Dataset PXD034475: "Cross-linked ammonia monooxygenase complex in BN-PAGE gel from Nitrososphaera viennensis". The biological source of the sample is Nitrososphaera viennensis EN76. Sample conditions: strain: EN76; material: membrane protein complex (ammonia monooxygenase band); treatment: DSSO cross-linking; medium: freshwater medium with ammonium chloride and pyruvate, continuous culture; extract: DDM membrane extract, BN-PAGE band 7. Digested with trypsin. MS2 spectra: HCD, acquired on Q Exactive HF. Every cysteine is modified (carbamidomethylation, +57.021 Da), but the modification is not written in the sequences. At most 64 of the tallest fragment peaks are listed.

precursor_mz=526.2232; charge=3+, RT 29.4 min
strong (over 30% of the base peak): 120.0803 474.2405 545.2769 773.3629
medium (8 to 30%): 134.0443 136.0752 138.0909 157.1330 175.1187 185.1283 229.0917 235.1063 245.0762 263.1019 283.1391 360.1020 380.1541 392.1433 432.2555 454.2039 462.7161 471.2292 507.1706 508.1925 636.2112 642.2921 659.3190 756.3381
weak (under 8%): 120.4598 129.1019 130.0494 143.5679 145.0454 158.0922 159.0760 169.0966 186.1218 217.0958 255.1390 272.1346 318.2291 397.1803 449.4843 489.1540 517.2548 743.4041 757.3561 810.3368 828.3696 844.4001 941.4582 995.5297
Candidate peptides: {"FDEDEPANNAGQNR": "99%"}
Modified residues: none
Formula: C63H93N21O27
Explained intensity: 72%
Bonds covered: 10 of 13
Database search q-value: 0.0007
Organism: Nitrososphaera viennensis
Precursor neutral mass: 1575.648 Da
Order not shown by the fragments: F1-D2, G11-N13
Fragment ions: 175.1187 [y(1)] | 474.2405 [y(4)] | 545.2769 [y(5)] | 659.3190 [y(6)] | 773.3629 [y(7)] | 844.4001 [y(8)] | 941.4582 [y(9)] | 471.2292 [y(9)^2] | 263.1019 [b(2)] | 392.1433 [b(3)] | 507.1706 [b(4)] | 636.2112 [b(5)] | 158.0922 [y(1)-17] | 272.1346 [y(2)-17] | 642.2921 [y(6)-17] | 756.3381 [y(7)-17] | 462.7161 [y(9)-17^2] | 235.1063 [a(2)] | 169.0966 [int. PA] | 229.0917 [int. NN] | 245.0762 [int. DE] | 283.1391 [int. PAN] | 360.1020 [int. DED] | 397.1803 [int. PANN] | 120.0803 [imm. F]